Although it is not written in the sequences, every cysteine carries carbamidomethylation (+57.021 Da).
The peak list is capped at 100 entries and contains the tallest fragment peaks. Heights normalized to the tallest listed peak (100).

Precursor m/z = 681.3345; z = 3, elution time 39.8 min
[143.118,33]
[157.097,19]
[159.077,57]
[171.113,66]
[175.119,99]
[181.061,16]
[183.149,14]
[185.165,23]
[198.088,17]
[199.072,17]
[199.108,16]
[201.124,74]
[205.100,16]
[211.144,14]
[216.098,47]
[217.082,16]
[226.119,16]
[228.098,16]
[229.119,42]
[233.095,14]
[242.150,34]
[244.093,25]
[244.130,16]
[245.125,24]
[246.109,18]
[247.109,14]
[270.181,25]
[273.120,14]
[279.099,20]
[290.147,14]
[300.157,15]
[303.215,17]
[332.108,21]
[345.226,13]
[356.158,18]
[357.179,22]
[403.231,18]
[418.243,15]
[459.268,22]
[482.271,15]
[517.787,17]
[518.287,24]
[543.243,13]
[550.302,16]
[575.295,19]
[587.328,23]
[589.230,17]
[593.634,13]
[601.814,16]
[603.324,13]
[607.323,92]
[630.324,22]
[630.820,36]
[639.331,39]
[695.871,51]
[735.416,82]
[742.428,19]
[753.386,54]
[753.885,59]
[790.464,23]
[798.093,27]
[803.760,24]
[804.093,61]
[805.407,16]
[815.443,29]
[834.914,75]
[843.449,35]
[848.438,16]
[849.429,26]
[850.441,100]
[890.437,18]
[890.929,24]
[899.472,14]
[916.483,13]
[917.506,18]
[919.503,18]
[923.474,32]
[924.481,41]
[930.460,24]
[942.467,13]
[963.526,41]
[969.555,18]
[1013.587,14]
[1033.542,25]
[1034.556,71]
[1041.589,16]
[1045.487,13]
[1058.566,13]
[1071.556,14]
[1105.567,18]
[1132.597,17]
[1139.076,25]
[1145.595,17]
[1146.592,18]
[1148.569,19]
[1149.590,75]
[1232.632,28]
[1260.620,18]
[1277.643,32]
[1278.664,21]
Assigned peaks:
- 175.119: y1 +R
- 290.147: y2 +D
- 403.231: y3 +I
- 550.302: y4 +F
- 607.323: y5 +G
- 735.416: y6 +K
- 850.441: y7 +D
- 963.526: y8 +I
- 482.271: y8++
- 1034.556: y9 +A
- 517.787: y9++
- 1149.590: y10 +D
- 575.295: y10++
- 1277.643: y11 +Q
- 639.331: y11++
- 695.871: y12++ +I
- 753.386: y13++ +D
- 834.914: y14++ +Y
- 942.467: y16++ +SQ
- 159.077: b2 +TG
- 246.109: b3 +S
- 273.120: y2-NH3
- 1260.620: y11-NH3
- 630.324: y11-H2O++
- 630.820: y11-NH3++
- 890.437: y15-NH3++
- 228.098: b3-H2O
- 356.158: b4-H2O
- 198.088: SQ-H2O internal
- 201.124: DI-CO internal
- 216.098: SQ internal
- 229.119: DI internal
- 242.150: IQ internal
- 244.093: QD internal
- 244.130: DK internal
- 279.099: YD internal
- 300.157: DAI internal
- 357.179: DIQ internal
- 753.885: y13++ iso1
Leading candidate: TGSQYDIQDAIDKGFIDR (confidence 99%)
Mods: none | Elemental formula: C88H136N24O32 | Monoisotopic mass: 2040.9752 Da | Mass error: +3.1 ppm | Cleavages seen: 16 of 17 | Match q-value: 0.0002 | Precursor neutral mass: 2040.982 Da | Order not fixed by the main ion series: T1-G2
Further peaks fit a co-eluting peptide: VAVIQFSEDPRVEFLLNAHSSKDEVQNAVR/5 at m/z 680.36, with b2 171.113, b3 270.181, y3 345.226, y4 459.268, y5 587.328, y7 815.443, y8 930.460, y9 1058.566, y10 1145.595, y11 1232.632

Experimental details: organism=Sus scrofa domesticus. The sample: material: decellularized heart extracellular matrix hydrogel. Enzyme used for proteolysis: trypsin. Spectra were recorded on Q Exactive HF using HCD fragmentation.